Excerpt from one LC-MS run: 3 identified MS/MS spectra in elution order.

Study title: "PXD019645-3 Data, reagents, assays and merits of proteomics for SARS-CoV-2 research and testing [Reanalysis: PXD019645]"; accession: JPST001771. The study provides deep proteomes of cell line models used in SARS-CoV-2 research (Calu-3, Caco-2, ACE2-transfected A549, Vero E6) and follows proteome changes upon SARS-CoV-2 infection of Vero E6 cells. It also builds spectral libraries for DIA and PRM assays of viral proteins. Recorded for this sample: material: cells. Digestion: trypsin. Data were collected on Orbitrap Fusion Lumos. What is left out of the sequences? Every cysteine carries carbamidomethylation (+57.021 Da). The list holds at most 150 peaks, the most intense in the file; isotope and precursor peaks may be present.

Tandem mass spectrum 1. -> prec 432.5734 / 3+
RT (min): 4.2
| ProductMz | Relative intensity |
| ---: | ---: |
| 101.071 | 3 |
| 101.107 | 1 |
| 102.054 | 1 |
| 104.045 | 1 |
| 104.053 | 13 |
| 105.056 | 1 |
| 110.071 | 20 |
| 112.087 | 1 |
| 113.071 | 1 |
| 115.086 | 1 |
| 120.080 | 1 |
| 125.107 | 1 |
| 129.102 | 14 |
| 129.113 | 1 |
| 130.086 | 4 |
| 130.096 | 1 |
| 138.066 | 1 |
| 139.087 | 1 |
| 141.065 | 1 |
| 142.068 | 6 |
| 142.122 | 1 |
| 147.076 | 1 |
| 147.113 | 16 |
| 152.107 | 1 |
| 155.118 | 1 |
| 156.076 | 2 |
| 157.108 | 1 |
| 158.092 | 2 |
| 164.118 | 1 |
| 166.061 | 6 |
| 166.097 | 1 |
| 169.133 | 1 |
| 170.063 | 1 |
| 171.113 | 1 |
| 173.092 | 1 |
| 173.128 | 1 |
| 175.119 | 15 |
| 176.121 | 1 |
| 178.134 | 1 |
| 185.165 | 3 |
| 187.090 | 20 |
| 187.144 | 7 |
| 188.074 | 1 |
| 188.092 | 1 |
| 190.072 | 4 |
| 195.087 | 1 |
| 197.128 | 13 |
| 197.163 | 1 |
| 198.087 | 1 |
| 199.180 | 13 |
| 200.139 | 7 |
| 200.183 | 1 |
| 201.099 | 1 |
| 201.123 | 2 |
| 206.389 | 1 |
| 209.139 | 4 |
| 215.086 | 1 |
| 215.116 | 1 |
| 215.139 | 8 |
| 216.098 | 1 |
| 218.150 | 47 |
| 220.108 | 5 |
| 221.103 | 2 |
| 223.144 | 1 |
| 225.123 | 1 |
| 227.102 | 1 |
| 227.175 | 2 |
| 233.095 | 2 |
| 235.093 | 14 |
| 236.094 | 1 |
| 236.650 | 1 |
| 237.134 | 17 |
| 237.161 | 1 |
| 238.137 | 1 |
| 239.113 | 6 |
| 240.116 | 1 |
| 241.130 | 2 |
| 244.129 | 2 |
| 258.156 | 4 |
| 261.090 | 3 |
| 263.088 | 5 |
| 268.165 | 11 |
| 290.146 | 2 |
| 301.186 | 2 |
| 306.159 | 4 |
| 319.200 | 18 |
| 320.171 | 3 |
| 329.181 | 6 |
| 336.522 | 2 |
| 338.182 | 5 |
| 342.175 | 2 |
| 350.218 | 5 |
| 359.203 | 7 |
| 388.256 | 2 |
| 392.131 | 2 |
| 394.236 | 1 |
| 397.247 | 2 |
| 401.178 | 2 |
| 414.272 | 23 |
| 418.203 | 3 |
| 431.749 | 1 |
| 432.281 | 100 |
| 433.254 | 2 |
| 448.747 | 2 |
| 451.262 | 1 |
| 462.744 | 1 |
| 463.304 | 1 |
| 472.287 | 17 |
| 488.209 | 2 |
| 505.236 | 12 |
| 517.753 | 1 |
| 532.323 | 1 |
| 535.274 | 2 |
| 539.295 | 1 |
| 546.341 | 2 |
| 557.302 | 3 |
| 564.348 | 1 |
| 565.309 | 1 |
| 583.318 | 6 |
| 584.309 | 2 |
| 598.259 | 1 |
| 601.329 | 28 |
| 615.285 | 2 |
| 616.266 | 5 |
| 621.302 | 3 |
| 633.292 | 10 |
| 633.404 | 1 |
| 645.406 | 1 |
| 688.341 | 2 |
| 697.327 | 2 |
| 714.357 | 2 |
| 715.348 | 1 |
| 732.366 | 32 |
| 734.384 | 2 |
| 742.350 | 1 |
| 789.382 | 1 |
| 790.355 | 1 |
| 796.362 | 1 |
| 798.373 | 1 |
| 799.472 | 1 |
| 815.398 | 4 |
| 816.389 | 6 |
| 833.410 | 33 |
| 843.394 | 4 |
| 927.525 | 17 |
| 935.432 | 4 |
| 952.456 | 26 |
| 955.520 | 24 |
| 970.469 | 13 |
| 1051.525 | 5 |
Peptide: IIVHTVQSQDR
Confidence: 99%
Precursor error: -0.8 ppm
Ions assigned: 175.119 y1, 290.146 y2, 418.203 y3, 505.236 y4, 633.292 y5, 732.366 y6, 833.410 y7, 970.469 y8, 535.274 y9++, 227.175 b2, 463.304 b4, 564.348 b5, 157.108 y1-H2O, 158.092 y1-NH3, 401.178 y3-NH3, 488.209 y4-NH3, 615.285 y5-H2O, 616.266 y5-NH3, 714.357 y6-H2O, 815.398 y7-H2O, 816.389 y7-NH3, 952.456 y8-H2O, 1051.525 y9-H2O, 546.341 b5-H2O, 645.406 b6-H2O, 199.180 a2, 320.171 int VHT-H2O, 329.181 int TVQ, 338.182 int VHT, 350.218 int IVH, 451.262 int IVHT, 101.071 immonium Q, 110.071 immonium H, 112.087 immonium R-NH3, 129.113 immonium R, 176.121 y1 iso1, 200.183 a2 iso1

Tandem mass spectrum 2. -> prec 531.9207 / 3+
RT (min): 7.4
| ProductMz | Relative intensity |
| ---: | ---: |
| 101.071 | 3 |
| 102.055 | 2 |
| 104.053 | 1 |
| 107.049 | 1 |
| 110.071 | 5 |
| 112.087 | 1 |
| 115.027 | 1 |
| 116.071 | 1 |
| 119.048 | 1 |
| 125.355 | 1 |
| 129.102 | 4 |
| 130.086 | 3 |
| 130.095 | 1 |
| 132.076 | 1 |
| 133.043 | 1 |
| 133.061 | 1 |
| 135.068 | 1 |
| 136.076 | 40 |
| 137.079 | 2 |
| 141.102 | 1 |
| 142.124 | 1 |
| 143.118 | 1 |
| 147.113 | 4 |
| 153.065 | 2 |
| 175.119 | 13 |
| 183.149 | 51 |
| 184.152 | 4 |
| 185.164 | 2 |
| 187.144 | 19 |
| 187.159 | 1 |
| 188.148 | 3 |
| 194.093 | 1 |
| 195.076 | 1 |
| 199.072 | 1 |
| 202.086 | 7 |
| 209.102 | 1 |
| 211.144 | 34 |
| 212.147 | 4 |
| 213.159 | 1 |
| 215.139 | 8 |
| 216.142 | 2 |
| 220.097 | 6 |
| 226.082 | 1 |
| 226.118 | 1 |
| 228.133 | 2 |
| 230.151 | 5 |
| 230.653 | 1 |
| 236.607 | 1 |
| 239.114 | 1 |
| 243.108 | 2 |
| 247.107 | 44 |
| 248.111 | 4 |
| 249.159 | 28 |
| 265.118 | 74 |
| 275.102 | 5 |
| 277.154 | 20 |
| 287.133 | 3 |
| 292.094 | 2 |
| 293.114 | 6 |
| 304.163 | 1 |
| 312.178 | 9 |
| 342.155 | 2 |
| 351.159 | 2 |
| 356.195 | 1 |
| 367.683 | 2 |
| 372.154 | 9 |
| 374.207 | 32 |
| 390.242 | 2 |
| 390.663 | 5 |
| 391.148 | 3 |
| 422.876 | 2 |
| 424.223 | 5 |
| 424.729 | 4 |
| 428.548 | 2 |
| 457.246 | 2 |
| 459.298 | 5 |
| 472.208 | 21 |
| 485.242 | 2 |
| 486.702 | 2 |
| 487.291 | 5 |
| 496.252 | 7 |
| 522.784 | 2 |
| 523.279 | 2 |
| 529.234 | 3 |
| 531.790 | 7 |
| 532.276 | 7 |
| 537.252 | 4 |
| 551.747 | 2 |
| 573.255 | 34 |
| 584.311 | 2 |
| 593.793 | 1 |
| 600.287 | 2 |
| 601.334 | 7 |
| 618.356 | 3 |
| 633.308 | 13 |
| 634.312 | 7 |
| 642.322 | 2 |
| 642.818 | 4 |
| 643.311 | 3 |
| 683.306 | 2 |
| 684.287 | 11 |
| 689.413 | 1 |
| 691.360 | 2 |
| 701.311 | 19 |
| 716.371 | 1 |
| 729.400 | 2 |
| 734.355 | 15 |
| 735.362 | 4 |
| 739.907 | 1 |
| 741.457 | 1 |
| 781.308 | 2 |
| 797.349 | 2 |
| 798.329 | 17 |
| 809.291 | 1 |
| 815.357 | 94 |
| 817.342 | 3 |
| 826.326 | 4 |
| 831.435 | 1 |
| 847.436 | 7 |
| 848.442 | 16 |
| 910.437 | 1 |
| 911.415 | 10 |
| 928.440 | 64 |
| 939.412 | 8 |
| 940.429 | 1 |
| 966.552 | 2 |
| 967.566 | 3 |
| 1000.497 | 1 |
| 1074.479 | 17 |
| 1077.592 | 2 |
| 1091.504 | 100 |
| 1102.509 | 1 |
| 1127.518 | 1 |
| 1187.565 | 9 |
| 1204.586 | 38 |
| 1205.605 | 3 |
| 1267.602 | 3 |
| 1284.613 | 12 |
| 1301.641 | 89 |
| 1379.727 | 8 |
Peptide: EYPLYINQTCHR
Confidence: 99%
Precursor error: -0.2 ppm
Ions assigned: 175.119 y1, 312.178 y2, 472.208 y3, 236.607 y3++, 573.255 y4, 287.133 y4++, 701.311 y5, 351.159 y5++, 815.357 y6, 928.440 y7, 1091.504 y8, 1204.586 y9, 1301.641 y10, 293.114 b2, 683.306 y5-H2O, 684.287 y5-NH3, 342.155 y5-H2O++, 797.349 y6-H2O, 798.329 y6-NH3, 910.437 y7-H2O, 911.415 y7-NH3, 1074.479 y8-NH3, 537.252 y8-H2O++, 1187.565 y9-NH3, 593.793 y9-H2O++, 1284.613 y10-NH3, 642.322 y10-H2O++, 275.102 b2-H2O, 372.154 b3-H2O, 485.242 b4-H2O, 102.055 a1, 265.118 a2, 183.149 int PL-CO, 211.144 int PL, 228.133 int IN, 243.108 int NQ, 249.159 int LY-CO, 277.154 int LY, 356.195 int INQ, 374.207 int YPL, 487.291 int PLYI, 601.334 int PLYIN, 101.071 immonium Q, 110.071 immonium H, 112.087 immonium R-NH3, 133.043 immonium C(cam), 136.076 immonium Y, 137.079 immonium Y iso1, 184.152 int PL-CO iso1, 212.147 int PL iso1

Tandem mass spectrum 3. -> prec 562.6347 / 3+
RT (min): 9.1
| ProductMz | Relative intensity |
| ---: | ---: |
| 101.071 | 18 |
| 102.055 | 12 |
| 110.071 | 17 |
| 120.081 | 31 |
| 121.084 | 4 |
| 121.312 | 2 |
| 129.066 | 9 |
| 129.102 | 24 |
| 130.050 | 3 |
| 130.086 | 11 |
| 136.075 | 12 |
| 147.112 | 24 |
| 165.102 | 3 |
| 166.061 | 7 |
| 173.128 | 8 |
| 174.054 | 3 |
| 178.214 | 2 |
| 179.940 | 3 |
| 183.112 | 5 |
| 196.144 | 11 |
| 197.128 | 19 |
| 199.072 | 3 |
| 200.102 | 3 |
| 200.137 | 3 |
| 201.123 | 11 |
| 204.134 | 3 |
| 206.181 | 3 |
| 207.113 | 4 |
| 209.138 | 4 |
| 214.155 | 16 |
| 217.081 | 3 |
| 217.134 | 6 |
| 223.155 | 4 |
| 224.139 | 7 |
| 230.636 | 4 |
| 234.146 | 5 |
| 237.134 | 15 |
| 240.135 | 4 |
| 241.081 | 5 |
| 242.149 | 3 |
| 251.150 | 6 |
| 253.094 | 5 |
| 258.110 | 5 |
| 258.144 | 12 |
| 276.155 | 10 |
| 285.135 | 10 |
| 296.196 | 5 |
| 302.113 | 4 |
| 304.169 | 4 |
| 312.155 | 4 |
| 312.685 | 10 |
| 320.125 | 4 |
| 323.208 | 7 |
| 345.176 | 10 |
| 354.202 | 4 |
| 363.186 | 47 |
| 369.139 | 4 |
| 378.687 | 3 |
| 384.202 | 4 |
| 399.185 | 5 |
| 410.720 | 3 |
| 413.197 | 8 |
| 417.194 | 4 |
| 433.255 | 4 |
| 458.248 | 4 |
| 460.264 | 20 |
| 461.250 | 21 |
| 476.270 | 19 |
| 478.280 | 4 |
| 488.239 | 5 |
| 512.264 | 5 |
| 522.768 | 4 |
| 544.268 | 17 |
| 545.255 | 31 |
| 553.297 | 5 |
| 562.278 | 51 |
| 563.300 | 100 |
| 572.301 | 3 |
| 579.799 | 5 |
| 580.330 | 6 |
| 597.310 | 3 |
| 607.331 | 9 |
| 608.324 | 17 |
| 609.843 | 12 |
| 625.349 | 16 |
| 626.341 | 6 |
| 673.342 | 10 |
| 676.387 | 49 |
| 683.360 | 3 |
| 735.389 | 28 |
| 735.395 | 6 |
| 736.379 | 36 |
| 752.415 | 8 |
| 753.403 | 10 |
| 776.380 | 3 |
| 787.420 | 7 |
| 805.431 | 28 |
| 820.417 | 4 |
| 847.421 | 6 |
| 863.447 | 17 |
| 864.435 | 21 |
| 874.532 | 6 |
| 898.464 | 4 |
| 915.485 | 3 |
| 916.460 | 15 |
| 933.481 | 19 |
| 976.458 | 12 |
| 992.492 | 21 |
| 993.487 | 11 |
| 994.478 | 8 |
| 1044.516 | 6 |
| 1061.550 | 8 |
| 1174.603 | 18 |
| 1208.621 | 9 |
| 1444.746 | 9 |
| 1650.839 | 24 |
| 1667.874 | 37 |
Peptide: QIVHFQQELSLSEK
Confidence: 99%
Precursor error: +2.3 ppm
Ions assigned: 147.112 y1, 276.155 y2, 363.186 y3, 476.270 y4, 676.387 y6, 805.431 y7, 933.481 y8, 1061.550 y9, 1208.621 y10, 673.342 y11++, 1444.746 y12, 242.149 b2, 478.280 b4, 625.349 b5, 753.403 b6, 129.102 y1-H2O, 130.086 y1-NH3, 258.144 y2-H2O, 345.176 y3-H2O, 787.420 y7-H2O, 915.485 y8-H2O, 916.460 y8-NH3, 458.248 y8-H2O++, 1044.516 y9-NH3, 522.768 y9-NH3++, 224.139 b2-H2O, 323.208 b3-H2O, 460.264 b4-H2O, 461.250 b4-NH3, 230.636 b4-H2O++, 607.331 b5-H2O, 608.324 b5-NH3, 304.169 b5-H2O++, 735.395 b6-H2O, 736.379 b6-NH3, 863.447 b7-H2O, 864.435 b7-NH3, 992.492 b8-H2O, 553.297 b9-H2O++, 101.071 a1, 214.155 a2, 173.128 int LS-CO, 183.112 int LS-H2O, 199.072 int SE-H2O, 201.123 int LS, 209.138 int VH-CO, 217.081 int SE, 237.134 int VH, 258.110 int QE, 285.135 int HF, 384.202 int VHF, 512.264 int VHFQ, 102.055 immonium E, 110.071 immonium H, 120.081 immonium F, 121.084 immonium F iso1, 993.487 b8-H2O iso1